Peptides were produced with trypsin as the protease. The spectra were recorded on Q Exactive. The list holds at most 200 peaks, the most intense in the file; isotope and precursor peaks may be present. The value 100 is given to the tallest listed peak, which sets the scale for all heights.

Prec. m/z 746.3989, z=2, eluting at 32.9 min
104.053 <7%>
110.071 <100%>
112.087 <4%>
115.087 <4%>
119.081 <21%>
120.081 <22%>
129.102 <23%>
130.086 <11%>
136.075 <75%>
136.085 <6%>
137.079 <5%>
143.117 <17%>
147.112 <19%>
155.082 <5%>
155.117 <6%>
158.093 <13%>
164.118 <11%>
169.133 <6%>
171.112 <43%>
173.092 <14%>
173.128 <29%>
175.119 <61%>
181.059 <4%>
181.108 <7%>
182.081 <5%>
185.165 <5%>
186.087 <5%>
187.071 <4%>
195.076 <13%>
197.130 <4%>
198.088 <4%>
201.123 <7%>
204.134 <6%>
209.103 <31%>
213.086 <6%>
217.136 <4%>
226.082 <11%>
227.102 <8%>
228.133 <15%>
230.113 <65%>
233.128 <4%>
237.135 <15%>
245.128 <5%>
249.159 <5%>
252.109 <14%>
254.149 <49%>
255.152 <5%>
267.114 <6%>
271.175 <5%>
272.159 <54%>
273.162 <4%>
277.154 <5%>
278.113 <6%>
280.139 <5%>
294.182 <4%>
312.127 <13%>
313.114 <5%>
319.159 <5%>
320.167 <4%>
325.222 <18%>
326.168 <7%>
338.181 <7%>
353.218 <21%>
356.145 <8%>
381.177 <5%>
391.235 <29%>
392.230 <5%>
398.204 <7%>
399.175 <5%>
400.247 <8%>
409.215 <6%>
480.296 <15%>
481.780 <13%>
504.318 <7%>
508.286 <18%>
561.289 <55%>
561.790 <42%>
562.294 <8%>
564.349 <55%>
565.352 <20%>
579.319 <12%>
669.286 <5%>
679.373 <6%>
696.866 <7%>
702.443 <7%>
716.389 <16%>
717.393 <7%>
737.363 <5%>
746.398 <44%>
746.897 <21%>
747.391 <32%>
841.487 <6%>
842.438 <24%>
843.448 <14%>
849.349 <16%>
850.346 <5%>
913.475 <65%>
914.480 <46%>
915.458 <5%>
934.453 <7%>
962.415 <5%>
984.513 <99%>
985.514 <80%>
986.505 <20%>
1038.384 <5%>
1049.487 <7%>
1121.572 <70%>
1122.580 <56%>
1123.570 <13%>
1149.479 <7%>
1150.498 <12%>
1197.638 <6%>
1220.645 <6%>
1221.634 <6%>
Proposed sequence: VATVHAAYDYLLR
ID confidence: confident
Modifications: none; Molecular formula: C69H106N18O19; Theoretical neutral mass: 1490.7882 Da; Explained intensity: 66%; Observed mass: 1490.783 Da; Residues the ladder does not order: Y10-L12
Interpreted peaks: 110.071 is imm H; 112.087 is imm R-NH3; 136.075 is imm Y; 137.079 is imm Y M+1; 143.117 is a2; 155.082 is AT-H2O internal; 158.093 is y1-NH3; 171.112 is b2; 173.092 is AT internal; 173.128 is TV-CO internal; 175.119 is y1; 181.108 is HA-CO internal; 201.123 is TV internal; 209.103 is HA internal; 237.135 is VH internal; 249.159 is YL-CO internal; 254.149 is b3-H2O; 255.152 is b3-H2O M+1; 271.175 is y2-NH3; 272.159 is b3; 273.162 is b3 M+1; 277.154 is YL internal; 280.139 is HAA internal; 338.181 is TVH internal; 353.218 is b4-H2O; 409.215 is ATVH internal; 508.286 is b5; 561.289 is y9²⁺; 561.790 is y9²⁺ M+1; 562.294 is y9²⁺ M+2; 564.349 is y4; 565.352 is y4 M+1; 579.319 is b6; 679.373 is y5; 696.866 is y12²⁺; 746.398 is parent²⁺; 746.897 is parent²⁺ M+1; 842.438 is y6; 843.448 is y6 M+1; 913.475 is y7; 914.480 is y7 M+1; 984.513 is y8; 985.514 is y8 M+1; 1121.572 is y9; 1122.580 is y9 M+1; 1220.645 is y10